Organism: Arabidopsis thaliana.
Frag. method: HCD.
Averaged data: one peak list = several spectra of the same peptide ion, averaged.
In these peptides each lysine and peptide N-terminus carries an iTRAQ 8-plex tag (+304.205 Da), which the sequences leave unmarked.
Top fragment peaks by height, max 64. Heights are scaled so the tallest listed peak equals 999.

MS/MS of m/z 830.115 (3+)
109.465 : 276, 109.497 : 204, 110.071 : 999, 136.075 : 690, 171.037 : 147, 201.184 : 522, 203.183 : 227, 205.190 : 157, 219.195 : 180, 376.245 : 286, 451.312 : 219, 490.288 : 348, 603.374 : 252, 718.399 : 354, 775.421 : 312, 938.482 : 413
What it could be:
#1 ANLN[Deamidated]GYLAYHTGQSLEK (0.90)
Theoretical neutral mass: 2487.3219 Da
Explained intensity: 69%
From protein: ATP-dependent Clp protease proteolytic subunit 5, chloroplastic (CLPP5, Q9S834)
Organism: Arabidopsis thaliana
Stretches of unproven order: L7-E16
Annotated peaks: 110.071 [imm. H]; 136.075 [imm. Y]; 376.245 [b1]; 451.312 [y1]; 490.288 [b2]; 603.374 [b3]; 718.399 [b4]; 775.421 [b5]; 938.482 [b6]